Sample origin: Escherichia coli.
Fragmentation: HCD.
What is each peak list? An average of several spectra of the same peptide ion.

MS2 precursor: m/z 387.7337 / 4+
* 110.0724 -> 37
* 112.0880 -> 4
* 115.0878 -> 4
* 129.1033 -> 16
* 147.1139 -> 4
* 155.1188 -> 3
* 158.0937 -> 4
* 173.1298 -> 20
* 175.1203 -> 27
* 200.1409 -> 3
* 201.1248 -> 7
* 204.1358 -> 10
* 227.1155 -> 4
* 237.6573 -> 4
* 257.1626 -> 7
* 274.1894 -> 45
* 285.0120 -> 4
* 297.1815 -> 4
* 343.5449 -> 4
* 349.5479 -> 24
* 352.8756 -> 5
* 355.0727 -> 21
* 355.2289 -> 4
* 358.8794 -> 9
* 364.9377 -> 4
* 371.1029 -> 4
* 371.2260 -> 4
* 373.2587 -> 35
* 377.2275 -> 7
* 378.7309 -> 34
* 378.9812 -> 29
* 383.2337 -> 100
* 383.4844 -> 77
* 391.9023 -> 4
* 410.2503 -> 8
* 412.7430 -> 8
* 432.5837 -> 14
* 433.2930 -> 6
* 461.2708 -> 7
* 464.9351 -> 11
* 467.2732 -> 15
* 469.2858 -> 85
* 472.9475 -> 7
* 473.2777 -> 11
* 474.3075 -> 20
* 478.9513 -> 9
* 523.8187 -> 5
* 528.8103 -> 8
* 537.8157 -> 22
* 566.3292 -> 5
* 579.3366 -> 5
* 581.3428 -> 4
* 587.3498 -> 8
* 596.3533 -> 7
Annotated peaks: y1 = 175.12 | y2 = 274.19 | y3 = 373.26 | y4 = 474.31 | y4++ = 237.66 | y10++ = 596.35 | y12+++ = 478.95 | b2 = 201.12 | b6++ = 355.23 | b8++ = 469.29 | b9++ = 537.82 | b9+++ = 358.88 | y1-NH3 = 158.09 | y2-NH3 = 257.16 | y5-H2O++ = 297.18 | y10-H2O++ = 587.35 | b9-H2O++ = 528.81 | b10-H2O++ = 579.34 | a2 = 173.13 | p-H2O++++ = 383.23 | PVRLD internal = 581.34 | H immonium = 110.07 | R-NH3 immonium = 112.09 | p-H2O++++ 13C = 383.48
First choice: LSRPVRLDHTVVR (prob. 0.99)
Modified residues: none; Matched intensity: 66%; Backbone bonds with an ion: 9 of 12; Residues whose order the peaks leave open: P4-R6, L7-D8